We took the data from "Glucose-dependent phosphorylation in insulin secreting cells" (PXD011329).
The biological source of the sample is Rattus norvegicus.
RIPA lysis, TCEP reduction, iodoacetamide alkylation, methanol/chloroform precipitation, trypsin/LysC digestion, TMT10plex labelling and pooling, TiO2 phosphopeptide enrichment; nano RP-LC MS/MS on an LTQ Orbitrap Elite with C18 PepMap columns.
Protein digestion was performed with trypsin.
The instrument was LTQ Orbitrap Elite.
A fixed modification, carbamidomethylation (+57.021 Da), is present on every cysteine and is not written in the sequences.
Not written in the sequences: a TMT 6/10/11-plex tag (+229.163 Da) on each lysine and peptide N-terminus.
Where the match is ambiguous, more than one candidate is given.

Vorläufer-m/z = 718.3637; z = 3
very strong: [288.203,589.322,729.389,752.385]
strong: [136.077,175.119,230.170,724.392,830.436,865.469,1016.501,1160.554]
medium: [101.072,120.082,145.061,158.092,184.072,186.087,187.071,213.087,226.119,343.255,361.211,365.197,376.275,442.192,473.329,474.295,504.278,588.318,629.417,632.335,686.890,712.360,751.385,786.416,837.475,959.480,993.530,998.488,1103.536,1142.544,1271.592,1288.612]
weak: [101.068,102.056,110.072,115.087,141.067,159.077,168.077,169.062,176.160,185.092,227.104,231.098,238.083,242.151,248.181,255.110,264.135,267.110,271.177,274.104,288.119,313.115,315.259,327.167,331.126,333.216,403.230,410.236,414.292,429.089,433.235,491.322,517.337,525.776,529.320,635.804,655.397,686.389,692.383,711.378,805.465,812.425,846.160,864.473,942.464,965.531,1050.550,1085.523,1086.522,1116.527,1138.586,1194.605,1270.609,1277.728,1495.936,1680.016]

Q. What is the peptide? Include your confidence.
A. MLDYLQGSGETPQTDIR, probability 99%

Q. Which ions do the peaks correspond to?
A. 175.119 [y1], 288.203 [y2], 403.230 [y3], 504.278 [y4], 632.335 [y5], 729.389 [y6], 365.197 [y6++], 830.436 [y7], 959.480 [y8], 1016.501 [y9], 1103.536 [y10], 1160.554 [y11], 1288.612 [y12], 361.211 [b1], 474.295 [b2], 589.322 [b3], 752.385 [b4], 865.469 [b5], 993.530 [b6], 1050.550 [b7], 1194.605 [b9], 158.092 [y1-NH3], 271.177 [y2-NH3], 711.378 [y6-H2O], 812.425 [y7-H2O], 998.488 [y9-H2O], 1085.523 [y10-H2O], 1142.544 [y11-H2O], 1270.609 [y12-H2O], 1271.592 [y12-NH3], 635.804 [y12-H2O++], 333.216 [a1], 724.392 [a4], 837.475 [a5], 965.531 [a6], 712.360 [prec-H2O+++], 145.061 [GS internal], 159.077 [GE-CO internal], 169.062 [GE-H2O internal], 186.087 [QG internal], 187.071 [GE internal], 213.087 [ET-H2O internal], 226.119 [PQ internal], 231.098 [ET internal], 242.151 [LQ internal], 274.104 [SGE internal], 288.119 [GET internal], 327.167 [TPQ internal], 331.126 [GSGE internal], 442.192 [PQTD internal], 101.072 [Q immonium], 102.056 [E immonium], 136.077 [Y immonium], 230.170 [tag ion], 1086.522 [y10-H2O isotope]

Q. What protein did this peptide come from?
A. Glucosidase II alpha subunit (Ganab, D3ZAN3), residues 360 to 376; it is shared, with other genes numbering 1.

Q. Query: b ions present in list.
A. b1, b2, b3, b4, b5, b6, b7 and b9.

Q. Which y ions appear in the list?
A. y1, y2, y3, y4, y5, y6, y7, y8, y9, y10, y11 and y12.